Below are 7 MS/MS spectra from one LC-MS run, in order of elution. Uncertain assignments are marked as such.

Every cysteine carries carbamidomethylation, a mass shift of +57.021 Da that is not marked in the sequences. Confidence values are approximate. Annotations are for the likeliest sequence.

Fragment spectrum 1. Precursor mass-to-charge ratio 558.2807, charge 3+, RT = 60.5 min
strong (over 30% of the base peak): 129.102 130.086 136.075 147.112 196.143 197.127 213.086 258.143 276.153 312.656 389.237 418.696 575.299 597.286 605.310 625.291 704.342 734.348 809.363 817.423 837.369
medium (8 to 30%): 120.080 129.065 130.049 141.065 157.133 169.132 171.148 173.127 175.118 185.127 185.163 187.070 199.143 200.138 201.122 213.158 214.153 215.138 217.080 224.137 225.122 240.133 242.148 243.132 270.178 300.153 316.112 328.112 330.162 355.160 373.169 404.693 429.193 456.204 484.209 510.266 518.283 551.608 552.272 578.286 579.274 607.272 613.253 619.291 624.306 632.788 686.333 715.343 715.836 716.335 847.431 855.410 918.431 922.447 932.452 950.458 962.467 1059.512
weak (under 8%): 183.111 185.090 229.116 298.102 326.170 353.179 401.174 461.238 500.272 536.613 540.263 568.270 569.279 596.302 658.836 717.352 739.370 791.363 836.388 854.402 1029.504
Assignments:
| m/z | ion |
|---|---|
| 147.112 | y1+ +K |
| 276.153 | y2+ +E |
| 389.237 | y3+ +L |
| 518.283 | y4+ +E |
| 605.310 | y5+ +S |
| 734.348 | y6+ +E |
| 847.431 | y7+ +L |
| 962.467 | y8+ +N[Deamidated] |
| 1059.512 | y9+ +P |
| 716.335 | y12++ +EKD |
| 242.148 | b2+ +QL |
| 578.286 | b10++ |
| 129.102 | y1-H2O+ |
| 130.086 | y1-NH3+ |
| 258.143 | y2-H2O+ |
| 500.272 | y4-H2O+ |
| 224.137 | b2-H2O+ |
| 225.122 | b2-NH3+ |
| 353.179 | b3-H2O+ |
| 596.302 | b5-H2O+ |
| 597.286 | b5-NH3+ |
| 809.363 | b7-NH3+ |
| 404.693 | b7-H2O++ |
| 922.447 | b8-NH3+ |
| 461.238 | b8-H2O++ |
| 569.279 | b10-H2O++ |
| 214.153 | a2+ |
| 552.272 | precursor-H2O+++ |
| 326.170 | int(PN[Deamidated]L) |
| 328.112 | int(DPN[Deamidated]) |
| 330.162 | int(LES) |
| 355.160 | int(EKD-H2O) |
| 373.169 | int(EKD) |
| 456.204 | int(KDPN[Deamidated]) |
Possible sequences:
1) QLEKDPN[Deamidated]LESELEK | almost certain, 98%
Mass error: -0.0 ppm

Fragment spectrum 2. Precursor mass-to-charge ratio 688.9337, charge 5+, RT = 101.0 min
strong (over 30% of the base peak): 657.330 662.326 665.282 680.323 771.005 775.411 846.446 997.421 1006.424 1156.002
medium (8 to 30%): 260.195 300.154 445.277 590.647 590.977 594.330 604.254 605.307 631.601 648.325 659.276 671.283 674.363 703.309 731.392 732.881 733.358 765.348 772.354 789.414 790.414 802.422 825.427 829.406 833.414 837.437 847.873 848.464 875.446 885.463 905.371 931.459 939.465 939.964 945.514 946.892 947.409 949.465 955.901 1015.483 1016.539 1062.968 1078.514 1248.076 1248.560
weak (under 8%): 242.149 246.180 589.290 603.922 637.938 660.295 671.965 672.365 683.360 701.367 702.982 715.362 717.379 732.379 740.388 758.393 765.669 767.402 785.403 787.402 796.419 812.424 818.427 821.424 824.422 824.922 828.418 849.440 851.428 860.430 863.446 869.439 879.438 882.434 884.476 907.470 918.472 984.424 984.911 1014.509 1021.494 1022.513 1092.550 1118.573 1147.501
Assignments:
| m/z | ion |
|---|---|
| 260.195 | y2+ +IK |
| 445.277 | y4+ +GQ |
| 605.307 | y5+ +C |
| 662.326 | y6+ +G |
| 775.411 | y7+ +L |
| 846.446 | y8+ +A |
| 945.514 | y9+ +V |
| 1016.539 | y10+ +A |
| 680.323 | b6+ |
| 847.873 | b15++ |
| 905.371 | b16++ +D |
| 603.922 | b16+++ |
| 955.901 | b17++ +T |
| 1006.424 | b18++ +T |
| 671.283 | b18+++ |
| 1062.968 | b19++ +I |
| 1156.002 | b21++ +AD |
| 771.005 | b21+++ |
| 1248.076 | b23++ +LA |
| 758.393 | y7-NH3+ |
| 946.892 | b17-H2O++ |
| 947.409 | b17-NH3++ |
| 997.421 | b18-H2O++ |
| 1147.501 | b21-NH3++ |
| 242.149 | int(QI) |
| 300.154 | int(IAD) |
| 604.254 | b16+++ 13C |
Possible sequences:
1) AGYRTMMSHRSGETEDTTIADLAVALGCGQIK picked at isotope +1 | highly likely, 90%

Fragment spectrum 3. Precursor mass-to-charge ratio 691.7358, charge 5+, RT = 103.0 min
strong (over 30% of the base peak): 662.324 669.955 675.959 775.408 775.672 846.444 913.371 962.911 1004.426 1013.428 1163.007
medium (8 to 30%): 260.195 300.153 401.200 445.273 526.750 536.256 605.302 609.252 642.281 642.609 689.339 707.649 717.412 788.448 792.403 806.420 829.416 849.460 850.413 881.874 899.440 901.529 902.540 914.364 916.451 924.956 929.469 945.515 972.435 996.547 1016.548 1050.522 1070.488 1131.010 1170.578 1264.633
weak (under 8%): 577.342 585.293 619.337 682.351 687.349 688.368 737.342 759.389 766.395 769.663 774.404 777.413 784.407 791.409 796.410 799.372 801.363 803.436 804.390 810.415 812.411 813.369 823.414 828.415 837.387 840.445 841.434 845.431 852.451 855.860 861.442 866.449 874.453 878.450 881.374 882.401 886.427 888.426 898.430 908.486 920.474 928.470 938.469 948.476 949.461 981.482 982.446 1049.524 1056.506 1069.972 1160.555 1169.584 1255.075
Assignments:
| m/z | ion |
|---|---|
| 260.195 | y2+ +IK |
| 445.273 | y4+ +GQ |
| 605.302 | y5+ +C |
| 662.324 | y6+ +G |
| 775.408 | y7+ +L |
| 846.444 | y8+ +A |
| 945.515 | y9+ +V |
| 1016.548 | y10+ +A |
| 855.860 | b15++ |
| 913.371 | b16++ +D |
| 609.252 | b16+++ |
| 962.911 | b17++ +V |
| 642.281 | b17+++ |
| 1013.428 | b18++ +T |
| 675.959 | b18+++ |
| 1069.972 | b19++ +I |
| 737.342 | b20+++ +A |
| 1163.007 | b21++ +D |
| 775.672 | b21+++ |
| 813.369 | b22+++ +L |
| 1255.075 | b23++ +A |
| 829.416 | y8-NH3+ |
| 928.470 | y18-NH3++ |
| 1004.426 | b18-H2O++ |
| 300.153 | int(IAD) |
| 401.200 | int(TIAD) |
| 642.609 | b17+++ 13C |
Possible sequences:
1) AGYRTM[Oxidation]MSHRSGETEDVTIADLAVALGCGQIK picked at isotope +1 | about even, 45%
2) AGYRTMM[Oxidation]SHRSGETEDVTIADLAVALGCGQIK picked at isotope +1 | about even, 40%
Localization is not certain.

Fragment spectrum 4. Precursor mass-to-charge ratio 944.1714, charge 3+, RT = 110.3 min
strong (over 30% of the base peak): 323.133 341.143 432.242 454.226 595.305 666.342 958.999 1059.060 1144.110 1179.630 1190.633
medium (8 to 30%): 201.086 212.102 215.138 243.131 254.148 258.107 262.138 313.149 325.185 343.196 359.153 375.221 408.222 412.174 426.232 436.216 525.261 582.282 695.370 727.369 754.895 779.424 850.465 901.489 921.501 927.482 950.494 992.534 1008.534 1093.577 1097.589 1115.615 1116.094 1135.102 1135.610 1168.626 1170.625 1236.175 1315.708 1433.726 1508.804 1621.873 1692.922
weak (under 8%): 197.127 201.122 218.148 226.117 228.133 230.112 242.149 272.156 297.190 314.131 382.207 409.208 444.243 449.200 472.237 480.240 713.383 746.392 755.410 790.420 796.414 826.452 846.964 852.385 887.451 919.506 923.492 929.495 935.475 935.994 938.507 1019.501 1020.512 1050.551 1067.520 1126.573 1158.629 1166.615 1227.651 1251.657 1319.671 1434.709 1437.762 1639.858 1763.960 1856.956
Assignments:
| m/z | ion |
|---|---|
| 262.138 | y2+ +DK |
| 375.221 | y3+ +L |
| 432.242 | y4+ +G |
| 595.305 | y5+ +Y |
| 666.342 | y6+ +A |
| 779.424 | y7+ +L |
| 850.465 | y8+ +A |
| 921.501 | y9+ +A |
| 992.534 | y10+ +A |
| 1093.577 | y11+ +T |
| 1190.633 | y12+ +P |
| 1319.671 | y13+ +E |
| 1433.726 | y14+ +N |
| 901.489 | y17++ +RIV |
| 958.999 | y18++ +D |
| 1008.534 | y19++ +V |
| 1059.060 | y20++ +T |
| 1144.110 | y22++ +GL |
| 1179.630 | y23++ +A |
| 1236.175 | y24++ +I |
| 201.086 | b2+ +EA |
| 258.107 | b3+ +G |
| 359.153 | b4+ +T |
| 472.237 | b5+ +I |
| 713.383 | b8+ +AGL |
| 1639.858 | b16+ |
| 950.494 | y18-NH3++ |
| 1050.551 | y20-NH3++ |
| 1135.102 | y22-H2O++ |
| 1170.625 | y23-H2O++ |
| 1227.651 | y24-NH3++ |
| 341.143 | b4-H2O+ |
| 454.226 | b5-H2O+ |
| 525.261 | b6-H2O+ |
| 582.282 | b7-H2O+ |
| 695.370 | b8-H2O+ |
| 796.414 | b9-H2O+ |
| 1166.615 | b12-H2O+ |
| 230.112 | a3+ |
| 444.243 | a5+ |
| 197.127 | int(TI-H2O) |
| 201.122 | int(TV) |
| 215.138 | int(TI) |
| 242.149 | int(IAG) |
| 343.196 | int(AGTI) |
| 449.200 | int(YGLD) |
| 1135.610 | y22-H2O++ 13C |
Possible sequences:
1) EAGTIAGLTVDRIVNEPTAAALAYGLDK picked at isotope +1 | almost certain, 99%

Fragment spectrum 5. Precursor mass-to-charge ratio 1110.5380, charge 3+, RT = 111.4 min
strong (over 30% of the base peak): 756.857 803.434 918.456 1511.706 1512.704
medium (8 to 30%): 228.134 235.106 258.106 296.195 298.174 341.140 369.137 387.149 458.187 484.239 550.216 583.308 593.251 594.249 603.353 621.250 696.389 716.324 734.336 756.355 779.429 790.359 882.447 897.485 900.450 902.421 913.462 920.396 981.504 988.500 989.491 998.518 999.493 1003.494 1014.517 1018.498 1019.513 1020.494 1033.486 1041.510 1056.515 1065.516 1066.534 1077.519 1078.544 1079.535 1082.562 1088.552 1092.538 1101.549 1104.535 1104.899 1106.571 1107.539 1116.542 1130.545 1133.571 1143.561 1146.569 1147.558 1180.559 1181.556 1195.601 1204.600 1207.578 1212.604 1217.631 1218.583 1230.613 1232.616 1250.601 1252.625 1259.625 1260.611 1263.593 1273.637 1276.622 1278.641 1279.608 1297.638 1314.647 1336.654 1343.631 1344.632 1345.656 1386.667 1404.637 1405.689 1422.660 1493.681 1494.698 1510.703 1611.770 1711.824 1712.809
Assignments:
| m/z | ion |
|---|---|
| 603.353 | y5+ |
| 803.434 | y7+ +AE |
| 918.456 | y8+ +D |
| 1033.486 | y9+ +N[Deamidated] |
| 1180.559 | y10+ +F |
| 1343.631 | y11+ +Y |
| 1511.706 | y13+ +PA |
| 756.355 | y13++ |
| 1711.824 | y15+ +TV |
| 258.106 | b3+ +ADA |
| 387.149 | b4+ +E |
| 458.187 | b5+ +A |
| 621.250 | b6+ +Y |
| 734.336 | b7+ +L |
| 920.396 | b9+ +GE |
| 900.450 | y8-H2O+ |
| 1493.681 | y13-H2O+ |
| 1494.698 | y13-NH3+ |
| 989.491 | y18-NH3++ |
| 1146.569 | y21-NH3++ |
| 369.137 | b4-H2O+ |
| 716.324 | b7-H2O+ |
| 593.251 | a6+ |
| 1104.535 | precursor-H2O+++ |
| 298.174 | int(TVP) |
| 594.249 | int(PAYFN[Deamidated]) |
| 756.857 | y13++ 13C |
| 1181.556 | y10+ 13C |
| 1344.632 | y11+ 13C |
| 1512.704 | y13+ 13C |
Possible sequences:
1) ADAEAYLGETVTNAVITVPAYFN[Deamidated]DAERQATK | highly likely, 90%
Mass error: -5.3 ppm

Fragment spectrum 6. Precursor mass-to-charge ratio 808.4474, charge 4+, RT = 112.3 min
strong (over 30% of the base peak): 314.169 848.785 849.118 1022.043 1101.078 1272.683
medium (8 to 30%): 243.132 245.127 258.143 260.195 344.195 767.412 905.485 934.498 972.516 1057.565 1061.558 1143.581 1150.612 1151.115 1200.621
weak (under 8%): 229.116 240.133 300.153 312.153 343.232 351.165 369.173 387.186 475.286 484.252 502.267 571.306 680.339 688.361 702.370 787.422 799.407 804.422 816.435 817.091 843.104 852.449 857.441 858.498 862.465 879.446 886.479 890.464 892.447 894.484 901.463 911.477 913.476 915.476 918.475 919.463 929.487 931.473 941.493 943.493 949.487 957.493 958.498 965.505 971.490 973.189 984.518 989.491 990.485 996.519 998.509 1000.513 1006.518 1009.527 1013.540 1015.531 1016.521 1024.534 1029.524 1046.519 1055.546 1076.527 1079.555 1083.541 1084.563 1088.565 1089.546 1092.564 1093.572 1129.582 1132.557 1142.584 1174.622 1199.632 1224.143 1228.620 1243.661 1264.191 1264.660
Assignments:
| m/z | ion |
|---|---|
| 260.195 | y2+ +LK |
| 475.286 | y5+ +SGA |
| 858.498 | y10+ |
| 1243.661 | y14+ |
| 852.449 | y18++ |
| 1022.043 | y21++ +PNK |
| 1057.565 | y22++ +A |
| 1101.078 | y23++ +S |
| 1150.612 | y24++ +V |
| 767.412 | y24+++ |
| 1224.143 | y25++ +F |
| 816.435 | y25+++ |
| 1272.683 | y26++ +P |
| 848.785 | y26+++ |
| 886.479 | y27+++ +L |
| 905.485 | y28+++ +G |
| 934.498 | y29+++ +S |
| 314.169 | b3+ +LAE |
| 571.306 | b6+ +LSG |
| 1013.540 | y21-NH3++ |
| 1092.564 | y23-NH3++ |
| 984.518 | b19-NH3++ |
| 240.133 | int(LSG-H2O) |
| 258.143 | int(LSG) |
| 344.195 | int(PFV) |
| 387.186 | int(ELSG) |
| 849.118 | y26+++ 13C |
| 1151.115 | y24++ 13C |
Possible sequences:
1) LAELSGLPFVSAPNKFEALGGRDAAVAASGALK picked at isotope +3 | highly likely, 90%

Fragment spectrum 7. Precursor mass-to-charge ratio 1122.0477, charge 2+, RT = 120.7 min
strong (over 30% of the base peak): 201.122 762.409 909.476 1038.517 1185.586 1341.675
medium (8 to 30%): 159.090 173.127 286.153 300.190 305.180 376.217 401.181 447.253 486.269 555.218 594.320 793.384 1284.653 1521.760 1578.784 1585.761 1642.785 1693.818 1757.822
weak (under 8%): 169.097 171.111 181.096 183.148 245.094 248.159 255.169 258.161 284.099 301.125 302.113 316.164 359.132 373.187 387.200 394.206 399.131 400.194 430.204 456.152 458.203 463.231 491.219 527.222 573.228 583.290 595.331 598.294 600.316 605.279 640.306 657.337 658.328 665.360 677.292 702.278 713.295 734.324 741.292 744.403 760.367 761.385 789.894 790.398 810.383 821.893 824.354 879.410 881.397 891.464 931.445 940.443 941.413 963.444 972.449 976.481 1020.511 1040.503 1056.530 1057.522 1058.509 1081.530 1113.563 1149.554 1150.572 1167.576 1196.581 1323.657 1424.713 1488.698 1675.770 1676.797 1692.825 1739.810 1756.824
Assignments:
| m/z | ion |
|---|---|
| 248.159 | y2+ +TK |
| 305.180 | y3+ +G |
| 376.217 | y4+ +A |
| 447.253 | y5+ +A |
| 594.320 | y6+ +F |
| 665.360 | y7+ +A |
| 762.409 | y8+ +P |
| 909.476 | y9+ +F |
| 1038.517 | y10+ +E |
| 1185.586 | y11+ +F |
| 1284.653 | y12+ +V |
| 1341.675 | y13+ +G |
| 1488.698 | y14+ +M[Oxidation] |
| 1585.761 | y15+ +P |
| 793.384 | y15++ |
| 1642.785 | y16+ +G |
| 821.893 | y16++ |
| 1757.822 | y17+ +N[Deamidated] |
| 879.410 | y17++ |
| 972.449 | y18++ +W |
| 201.122 | b2+ +TV |
| 300.190 | b3+ +V |
| 486.269 | b4+ +W |
| 744.403 | y8-H2O+ |
| 891.464 | y9-H2O+ |
| 1020.511 | y10-H2O+ |
| 1167.576 | y11-H2O+ |
| 1323.657 | y13-H2O+ |
| 1424.713 | y14-CH4SO+ |
| 1521.760 | y15-CH4SO+ |
| 761.385 | y15-CH4SO++ |
| 1578.784 | y16-CH4SO+ |
| 789.894 | y16-CH4SO++ |
| 1693.818 | y17-CH4SO+ |
| 1739.810 | y17-H2O+ |
| 940.443 | y18-CH4SO++ |
| 963.444 | y18-H2O++ |
| 640.306 | b6-H2O+ |
| 941.413 | b9-H2O+ |
| 173.127 | a2+ |
| 169.097 | int(PA) |
| 245.094 | int(PM[Oxidation]) |
| 286.153 | int(VW) |
| 302.113 | int(WN[Deamidated]) |
| 316.164 | int(FPA) |
| 359.132 | int(WN[Deamidated]G) |
| 387.200 | int(PAFA) |
| 401.181 | int(VWN[Deamidated]) |
| 458.203 | int(VWN[Deamidated]G) |
| 463.231 | int(FPAF) |
| 677.292 | int(PM[Oxidation]GVFE) |
| 159.090 | Imm-W |
| 790.398 | y16-CH4SO++ 13C |
Possible sequences:
1) TVVWN[Deamidated]GPM[Oxidation]GVFEFPAFAAGTK | about even, 55%
2) TVVWNGPM[Oxidation]GVFEFPAFAAGTK picked at isotope +1 | about even, 40%
The extra dalton could be deamidation or an isotope peak.

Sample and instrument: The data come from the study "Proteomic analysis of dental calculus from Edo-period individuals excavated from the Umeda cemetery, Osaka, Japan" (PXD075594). Sample details: organism: Homo sapiens; material: dental calculus (archaeological). Proteolytic enzyme: trypsin. Spectra were acquired by HCD fragmentation; the instrument was Q Exactive Plus.